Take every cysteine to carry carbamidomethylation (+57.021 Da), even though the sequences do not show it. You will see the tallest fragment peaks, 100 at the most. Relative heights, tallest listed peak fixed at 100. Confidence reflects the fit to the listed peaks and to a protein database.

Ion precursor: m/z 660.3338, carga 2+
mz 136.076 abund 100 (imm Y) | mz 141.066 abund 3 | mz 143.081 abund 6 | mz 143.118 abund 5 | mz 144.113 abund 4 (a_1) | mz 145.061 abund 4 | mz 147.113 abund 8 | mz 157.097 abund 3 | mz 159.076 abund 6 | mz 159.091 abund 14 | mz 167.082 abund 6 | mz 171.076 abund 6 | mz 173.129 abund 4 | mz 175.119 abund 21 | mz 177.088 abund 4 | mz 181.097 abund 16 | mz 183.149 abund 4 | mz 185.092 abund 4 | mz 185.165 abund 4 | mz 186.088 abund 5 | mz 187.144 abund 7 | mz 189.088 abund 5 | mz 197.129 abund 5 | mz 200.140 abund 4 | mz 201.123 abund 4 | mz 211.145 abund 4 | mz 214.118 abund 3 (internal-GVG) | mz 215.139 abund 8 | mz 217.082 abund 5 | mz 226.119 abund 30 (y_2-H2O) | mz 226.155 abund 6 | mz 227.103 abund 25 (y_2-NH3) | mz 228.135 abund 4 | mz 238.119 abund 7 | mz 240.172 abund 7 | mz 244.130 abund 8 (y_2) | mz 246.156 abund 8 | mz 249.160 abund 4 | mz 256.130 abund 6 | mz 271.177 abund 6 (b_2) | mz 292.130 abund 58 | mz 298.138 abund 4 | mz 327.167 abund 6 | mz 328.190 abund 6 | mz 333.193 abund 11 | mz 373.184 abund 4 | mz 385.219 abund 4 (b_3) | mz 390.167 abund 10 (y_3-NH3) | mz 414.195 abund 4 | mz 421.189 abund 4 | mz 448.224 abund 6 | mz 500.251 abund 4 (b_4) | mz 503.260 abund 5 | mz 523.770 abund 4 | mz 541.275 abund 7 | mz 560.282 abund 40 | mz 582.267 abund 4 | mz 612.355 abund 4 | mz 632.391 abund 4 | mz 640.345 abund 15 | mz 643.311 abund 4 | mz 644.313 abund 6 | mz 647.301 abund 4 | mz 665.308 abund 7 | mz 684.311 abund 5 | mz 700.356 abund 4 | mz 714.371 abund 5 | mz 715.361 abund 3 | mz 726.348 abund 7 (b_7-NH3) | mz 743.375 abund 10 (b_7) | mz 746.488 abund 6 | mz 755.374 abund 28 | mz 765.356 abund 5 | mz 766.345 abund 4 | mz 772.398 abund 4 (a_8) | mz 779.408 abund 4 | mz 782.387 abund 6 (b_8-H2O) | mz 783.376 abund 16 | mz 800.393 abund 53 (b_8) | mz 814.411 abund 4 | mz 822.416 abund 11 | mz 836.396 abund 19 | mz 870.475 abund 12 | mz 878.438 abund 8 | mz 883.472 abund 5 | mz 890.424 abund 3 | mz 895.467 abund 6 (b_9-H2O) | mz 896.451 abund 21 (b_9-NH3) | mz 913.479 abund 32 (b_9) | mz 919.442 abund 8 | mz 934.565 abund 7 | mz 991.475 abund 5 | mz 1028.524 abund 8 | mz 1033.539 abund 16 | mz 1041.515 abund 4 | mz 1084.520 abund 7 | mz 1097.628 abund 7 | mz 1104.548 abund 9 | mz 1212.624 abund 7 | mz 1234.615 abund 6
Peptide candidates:
* K[+43.0058]VNDSGVGIYQP [strong]
* [+43.0058]-KVNDSGVGIYQP [very weak]
Same sequence; the site is what is uncertain.
PTMs: carbamylation on K1 | Chemical formula: C57H90N16O20 | Calculated mass: 1318.6517 Da | Matched intensity: 34% | Observed mass: 1318.653 Da | Order not shown by the fragments: K1-V2, S5-V7, Q11-P12

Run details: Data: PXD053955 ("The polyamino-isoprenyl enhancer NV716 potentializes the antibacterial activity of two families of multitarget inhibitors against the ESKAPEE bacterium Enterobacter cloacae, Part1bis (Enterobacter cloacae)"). Sample from Enterobacter cloacae. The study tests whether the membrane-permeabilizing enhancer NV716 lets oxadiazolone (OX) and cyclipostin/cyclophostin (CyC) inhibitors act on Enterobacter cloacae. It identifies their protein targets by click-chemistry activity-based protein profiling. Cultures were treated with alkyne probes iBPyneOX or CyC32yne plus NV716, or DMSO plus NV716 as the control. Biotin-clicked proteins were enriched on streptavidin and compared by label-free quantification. Proteolysis: trypsin. Acquisition instrument: Q Exactive Plus. Multiply charged fragments may be listed at their singly charged m/z, since the data were charge-deconvoluted.